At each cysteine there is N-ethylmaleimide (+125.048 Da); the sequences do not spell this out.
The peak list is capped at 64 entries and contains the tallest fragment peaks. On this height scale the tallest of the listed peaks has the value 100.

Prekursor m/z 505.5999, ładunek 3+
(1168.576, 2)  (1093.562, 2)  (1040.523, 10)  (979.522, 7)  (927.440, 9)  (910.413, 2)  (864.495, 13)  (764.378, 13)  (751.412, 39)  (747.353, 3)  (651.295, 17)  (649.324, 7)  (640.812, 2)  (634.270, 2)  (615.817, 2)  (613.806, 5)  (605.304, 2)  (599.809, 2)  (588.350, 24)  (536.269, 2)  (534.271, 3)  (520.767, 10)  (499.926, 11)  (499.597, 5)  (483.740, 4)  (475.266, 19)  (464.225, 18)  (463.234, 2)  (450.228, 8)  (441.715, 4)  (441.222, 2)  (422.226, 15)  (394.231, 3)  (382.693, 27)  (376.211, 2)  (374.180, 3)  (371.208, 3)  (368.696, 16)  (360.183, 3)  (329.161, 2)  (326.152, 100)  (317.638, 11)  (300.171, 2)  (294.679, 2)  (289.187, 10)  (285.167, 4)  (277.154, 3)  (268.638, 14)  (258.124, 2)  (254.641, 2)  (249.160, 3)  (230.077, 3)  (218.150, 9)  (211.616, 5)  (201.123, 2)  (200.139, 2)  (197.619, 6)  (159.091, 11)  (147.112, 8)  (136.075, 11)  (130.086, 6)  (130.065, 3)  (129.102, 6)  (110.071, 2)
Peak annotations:
| m/z | ion |
|---|---|
| 110.071 | imm H |
| 129.102 | y1-18 |
| 130.086 | y1-17 |
| 136.075 | imm Y |
| 147.112 | y1 |
| 159.091 | imm W |
| 200.139 | y2-18 |
| 201.123 | y2-17 |
| 211.616 | b3(2+) |
| 218.150 | y2 |
| 230.077 | int(ND) |
| 249.160 | int(LY-28) |
| 258.124 | int(WA) |
| 268.638 | b4(2+) |
| 277.154 | int(LY) |
| 285.167 | b2 |
| 289.187 | y3 |
| 294.679 | y5(2+) |
| 300.171 | int(LW) |
| 317.638 | b5-17(2+) |
| 326.152 | b5(2+) |
| 329.161 | int(WAA) |
| 371.208 | int(LWA) |
| 374.180 | b6-17(2+) |
| 376.211 | y6(2+) |
| 382.693 | b6(2+) |
| 394.231 | a3 |
| 422.226 | b3 |
| 463.234 | int(YLW) |
| 464.225 | b7(2+) |
| 475.266 | y4 |
| 499.597 | p-18(3+) |
| 499.926 | p-17(3+) |
| 520.767 | b8(2+) |
| 534.271 | int(YLWA) |
| 536.269 | b4 |
| 588.350 | y5 |
| 613.806 | b9(2+) |
| 615.817 | y10(2+) |
| 634.270 | b5-17 |
| 640.812 | b10-17(2+) |
| 649.324 | b10(2+) |
| 651.295 | b5 |
| 747.353 | b6-17 |
| 751.412 | y6 |
| 764.378 | b6 |
| 864.495 | y7 |
| 910.413 | b7-17 |
| 927.440 | b7 |
| 979.522 | y8 |
| 1040.523 | b8 |
| 1093.562 | y9 |
Rank 1: RQHNDLYLWAAK (prob. 99%)
Elemental formula: C69H103N21O18
Mass error: -0.7 ppm
Intensity explained: 90%
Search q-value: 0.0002
Precursor neutral mass: 1513.778 Da
Order not fixed by the main ion series: R1-Q2

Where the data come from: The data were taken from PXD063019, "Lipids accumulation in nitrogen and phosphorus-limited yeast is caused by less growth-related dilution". Species listed for the study: Yarrowia lipolytica and Rhodotorula toruloides. Experimental condition: strain: IFO0880; material: cells; method: label-free data-dependent acquisition, Orbitrap Fusion Lumos. Proteins were proteolysed with trypsin. The experiment used HCD for fragmentation.